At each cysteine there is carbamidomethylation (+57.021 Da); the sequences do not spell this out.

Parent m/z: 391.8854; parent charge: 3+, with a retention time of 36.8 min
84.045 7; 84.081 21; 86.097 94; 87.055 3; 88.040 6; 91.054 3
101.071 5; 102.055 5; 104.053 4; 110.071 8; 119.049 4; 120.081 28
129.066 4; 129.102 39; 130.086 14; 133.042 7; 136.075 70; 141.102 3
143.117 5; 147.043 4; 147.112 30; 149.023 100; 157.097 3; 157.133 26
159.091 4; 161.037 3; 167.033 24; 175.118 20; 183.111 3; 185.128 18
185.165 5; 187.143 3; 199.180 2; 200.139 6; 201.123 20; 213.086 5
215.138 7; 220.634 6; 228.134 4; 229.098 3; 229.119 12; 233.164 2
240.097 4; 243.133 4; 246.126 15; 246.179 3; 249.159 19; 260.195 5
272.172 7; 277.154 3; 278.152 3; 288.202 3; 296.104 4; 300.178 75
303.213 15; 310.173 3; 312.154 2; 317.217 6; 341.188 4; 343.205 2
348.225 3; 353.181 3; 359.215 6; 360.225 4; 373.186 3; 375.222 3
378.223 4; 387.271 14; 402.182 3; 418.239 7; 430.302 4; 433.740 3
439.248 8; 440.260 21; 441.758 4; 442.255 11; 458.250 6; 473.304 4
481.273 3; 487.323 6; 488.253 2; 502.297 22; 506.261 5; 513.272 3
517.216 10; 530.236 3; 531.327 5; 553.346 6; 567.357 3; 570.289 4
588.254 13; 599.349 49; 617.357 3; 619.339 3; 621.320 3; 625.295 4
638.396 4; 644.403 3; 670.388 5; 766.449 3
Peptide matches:
#1 NRMDAVNIIK, 85%
Calculated monoisotopic mass: 1172.6336 Da
Mass error: +0.7 ppm
Annotated peaks:
- imm K-NH3, 84.081
- imm L/I, 86.097
- a1, 87.055
- imm D, 88.040
- imm M, 104.053
- y1-H2O, 129.102
- y1-NH3, 130.086
- y1, 147.112
- y3++, 187.143
- y2, 260.195
- y4, 487.323
- b4, 517.216
- b5, 588.254
Probably mixed in: CIQQLLDKR (3+, m/z 391.89): y1 175.118, y2 303.213, b3 402.182, y3 418.239, b4 530.236, y4 531.327, y5 644.403

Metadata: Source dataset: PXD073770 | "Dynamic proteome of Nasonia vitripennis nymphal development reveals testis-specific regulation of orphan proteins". The sample under study is from Nasonia vitripennis. Peptides were generated by digestion with trypsin. Spectra were acquired on Q Exactive HF.